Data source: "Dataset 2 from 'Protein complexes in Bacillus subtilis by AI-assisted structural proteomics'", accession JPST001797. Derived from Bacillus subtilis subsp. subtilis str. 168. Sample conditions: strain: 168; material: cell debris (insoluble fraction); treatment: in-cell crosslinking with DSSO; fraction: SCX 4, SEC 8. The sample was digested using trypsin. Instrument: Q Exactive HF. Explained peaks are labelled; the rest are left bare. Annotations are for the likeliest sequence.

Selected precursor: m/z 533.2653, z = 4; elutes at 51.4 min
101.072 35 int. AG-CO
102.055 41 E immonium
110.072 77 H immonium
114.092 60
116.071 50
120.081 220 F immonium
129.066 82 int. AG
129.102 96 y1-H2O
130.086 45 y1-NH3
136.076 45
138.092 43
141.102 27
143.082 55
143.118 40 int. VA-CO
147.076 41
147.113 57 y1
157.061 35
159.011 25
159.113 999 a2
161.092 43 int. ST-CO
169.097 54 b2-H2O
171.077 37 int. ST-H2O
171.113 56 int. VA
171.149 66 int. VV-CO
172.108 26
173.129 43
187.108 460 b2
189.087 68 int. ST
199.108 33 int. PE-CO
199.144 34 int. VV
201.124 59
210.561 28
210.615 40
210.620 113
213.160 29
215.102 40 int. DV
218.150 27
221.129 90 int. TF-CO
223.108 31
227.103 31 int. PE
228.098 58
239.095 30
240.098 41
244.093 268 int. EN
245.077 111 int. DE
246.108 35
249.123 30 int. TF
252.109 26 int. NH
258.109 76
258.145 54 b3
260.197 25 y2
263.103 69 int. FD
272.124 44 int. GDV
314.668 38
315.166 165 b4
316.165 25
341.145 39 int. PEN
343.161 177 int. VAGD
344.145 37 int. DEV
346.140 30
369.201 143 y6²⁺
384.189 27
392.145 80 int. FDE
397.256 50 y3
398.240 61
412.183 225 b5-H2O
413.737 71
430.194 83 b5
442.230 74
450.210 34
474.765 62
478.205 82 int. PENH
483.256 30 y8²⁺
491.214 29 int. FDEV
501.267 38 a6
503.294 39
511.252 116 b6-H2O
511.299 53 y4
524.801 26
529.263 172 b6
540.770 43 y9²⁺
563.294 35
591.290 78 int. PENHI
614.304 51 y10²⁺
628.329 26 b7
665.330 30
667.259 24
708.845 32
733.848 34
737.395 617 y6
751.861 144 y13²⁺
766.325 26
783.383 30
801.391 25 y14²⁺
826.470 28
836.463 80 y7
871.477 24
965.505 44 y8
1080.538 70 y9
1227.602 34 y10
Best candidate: SVAGDVVSSTFDEVPENHIK
Match confidence: high, 99%
Alternatives: none in contention
Modified residues: none
Calculated monoisotopic mass: 2129.0277 Da
Precursor mass error: +2.1 ppm
Intensity explained: 77%
Cleavages seen: 15 of 19
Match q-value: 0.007
Species: Bacillus subtilis
Stretches of unproven order: S1-V2, S8-T10, P15-E16